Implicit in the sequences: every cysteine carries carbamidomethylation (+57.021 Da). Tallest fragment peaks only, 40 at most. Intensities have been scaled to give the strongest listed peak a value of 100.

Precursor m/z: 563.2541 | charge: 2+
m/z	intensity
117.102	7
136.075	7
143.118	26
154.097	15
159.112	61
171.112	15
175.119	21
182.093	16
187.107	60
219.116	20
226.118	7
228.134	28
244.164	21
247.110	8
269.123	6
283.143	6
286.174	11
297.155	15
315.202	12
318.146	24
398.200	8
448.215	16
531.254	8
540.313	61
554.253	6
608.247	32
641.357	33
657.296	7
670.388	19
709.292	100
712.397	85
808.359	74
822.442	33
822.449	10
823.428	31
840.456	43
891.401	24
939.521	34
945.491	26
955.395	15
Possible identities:
1. GLM[+15.9949]VTCGTDR (confidence 99%)
Modifications: oxidation on M3 | Chemical formula: C43H76N14O17S2 | Theoretical neutral mass: 1124.4954 Da | Mass error: -1.6 ppm | Matched intensity: 34% | Backbone bonds with an ion: 6 of 9 | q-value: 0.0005
Marked peaks: 709.292 is y6; 808.359 is y7; 608.247 is y5; 143.118 is a2; 891.401 is y8-CH4SO; 318.146 is b3; 175.119 is y1; 448.215 is y4; 955.395 is y8; 171.112 is b2; 531.254 is parent-CH4SO^2+; 554.253 is parent-H2O^2+

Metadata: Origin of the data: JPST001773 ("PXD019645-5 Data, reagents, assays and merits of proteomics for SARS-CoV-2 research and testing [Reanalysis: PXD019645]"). The digest was prepared with trypsin. The instrument used was Orbitrap Fusion Lumos.